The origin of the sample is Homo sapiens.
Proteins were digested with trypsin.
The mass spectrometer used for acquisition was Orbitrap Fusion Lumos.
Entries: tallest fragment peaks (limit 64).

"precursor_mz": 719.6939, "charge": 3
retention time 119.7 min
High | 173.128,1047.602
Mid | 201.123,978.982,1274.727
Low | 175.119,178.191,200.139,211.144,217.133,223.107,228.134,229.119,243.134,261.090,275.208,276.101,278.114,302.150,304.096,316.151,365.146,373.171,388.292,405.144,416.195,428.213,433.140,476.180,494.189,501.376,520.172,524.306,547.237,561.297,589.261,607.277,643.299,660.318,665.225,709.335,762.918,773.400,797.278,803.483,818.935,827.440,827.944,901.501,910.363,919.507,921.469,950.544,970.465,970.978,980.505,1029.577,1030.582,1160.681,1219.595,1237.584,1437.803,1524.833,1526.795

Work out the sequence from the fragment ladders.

The precursor at m/z 719.6939 with charge 3+ has a neutral mass of 2156.060 Da.

The y ladder begins at 19.018 (water plus a proton) and is read from the C-terminus:
y2 275.208: +256.190 = tentatively K + K
y3 388.292: +113.084 = L/I
y4 501.376: +113.084 = L/I
y ion 803.483: +302.107 = a gap, left open
y ion 950.544: +147.061 = F
y ion 1047.602: +97.058 = P
y ion 1160.681: +113.079 = L/I
y ion 1274.727: +114.046 = N
y ion 1437.803: +163.076 = Y
y ion 1524.833: +87.030 = S
Whole peptide (MH+) minus the last y ion: 632.23 = a gap, left open

b series, reading in from the N-terminus, initial value a proton (1.007):
b2 201.123: +200.116 = perhaps L/I + S, or T + V (order unknown)
b3 316.151: +115.028 = D
b4 373.171: +57.020 = G

The complement of y 1524.833 lies 260.07 from b 373.171: perhaps E + M (order unknown)

From these steps alone: {200.116}DG{260.07}SYNLPF{302.107}LL{256.190}. Read L as L or I.

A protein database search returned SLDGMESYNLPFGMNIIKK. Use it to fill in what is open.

200.116: SL, 200.116 by calculation
260.07: ME, 260.083 by calculation
302.107: GMN, 302.105 by calculation
256.190: KK, 256.190 by calculation
The whole peptide comes to 2156.065 Da, against 2156.060 measured.

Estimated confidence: firm
Annotation: 173.128 a2+, 200.139 NL-CO internal, 201.123 b2+, 211.144 LP internal, 228.134 NL internal, 229.119 LD internal, 261.090 ME internal, 275.208 y2+, 278.114 YN internal, 302.150 PFG internal, 304.096 DGM internal, 316.151 b3+, 365.146 SYN internal, 373.171 b4+, 388.292 y3+, 405.144 GMES internal, 416.195 GMNI internal, 433.140 DGME internal, 494.189 ESYN internal, 501.376 y4+, 524.306 y9++, 547.237 PFGMN internal, 660.318 PFGMNI internal, 762.918 y13++, 803.483 y7+, 827.440 y14++, 827.944 y14++ iso1, 921.469 y16++, 950.544 y8+, 970.465 y17-NH3++, 978.982 y17++, 1030.582 y9-NH3+, 1047.602 y9+, 1160.681 y10+, 1274.727 y11+, 1437.803 y12+, 1524.833 y13+